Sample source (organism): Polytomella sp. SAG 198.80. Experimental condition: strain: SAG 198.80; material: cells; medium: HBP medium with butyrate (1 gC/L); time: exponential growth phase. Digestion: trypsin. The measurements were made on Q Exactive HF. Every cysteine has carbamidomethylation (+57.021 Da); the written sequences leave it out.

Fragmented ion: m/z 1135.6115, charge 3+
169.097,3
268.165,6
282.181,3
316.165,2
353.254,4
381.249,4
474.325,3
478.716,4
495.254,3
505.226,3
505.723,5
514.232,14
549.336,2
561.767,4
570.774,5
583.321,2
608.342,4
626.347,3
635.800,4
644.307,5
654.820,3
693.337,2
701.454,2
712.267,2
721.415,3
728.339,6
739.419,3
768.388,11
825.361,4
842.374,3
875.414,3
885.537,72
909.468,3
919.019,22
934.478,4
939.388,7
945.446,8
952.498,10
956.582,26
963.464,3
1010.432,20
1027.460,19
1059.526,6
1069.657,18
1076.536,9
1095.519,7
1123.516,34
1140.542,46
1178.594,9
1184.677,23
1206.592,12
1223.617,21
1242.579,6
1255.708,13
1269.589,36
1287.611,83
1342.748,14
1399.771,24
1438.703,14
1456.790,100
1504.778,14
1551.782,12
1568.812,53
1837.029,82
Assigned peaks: {"y4": 474.325, "y6 +NL": 701.454, "y8 +PS": 885.537, "y9 +A": 956.582, "y10 +L": 1069.657, "y11 +D": 1184.677, "y12 +A": 1255.708, "y13 +S": 1342.748, "y14 +G": 1399.771, "y15 +G": 1456.790, "y19": 1837.029, "y19++": 919.019, "b7": 842.374, "b8++ +N": 478.716, "b9 +A": 1027.460, "b9++": 514.232, "b10 +L": 1140.542, "b10++": 570.774, "b11 +F": 1287.611, "b11++": 644.307, "b6-NH3": 712.267, "b7-NH3": 825.361, "b8-NH3": 939.388, "b9-CH4SO": 963.464, "b9-NH3": 1010.432, "b9-H2O++": 505.226, "b9-NH3++": 505.723, "b10-CH4SO": 1076.536, "b10-NH3": 1123.516, "b10-H2O++": 561.767, "b11-CH4SO": 1223.617, "b11-H2O": 1269.589, "b11-NH3++": 635.800, "b14-CH4SO": 1504.778, "b17-H2O++": 909.468, "int(PA)": 169.097, "int(LPG)": 268.165, "int(PAL)": 282.181, "int(FPA)": 316.165, "int(LPGL)": 381.249, "int(PALPGL)": 549.336, "int(PSNLTL)": 626.347}
Ranking:
* QHSQTM[Oxidation]LNALFPALPGLIGGSADLAPSNLTLLK	99%
PTMs: oxidation on M6; Precursor error: -1.4 ppm; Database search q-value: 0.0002; Protein match: Transketolase (PPAR00522_LOCUS13317, A0A7S0V5K1); Protein positions: 412-444; Measured neutral mass: 3403.813 Da; Order not fixed by the main ion series: Q1-L7, P12-L14, P15-I18, P26-S27, N28-L29, T30-K33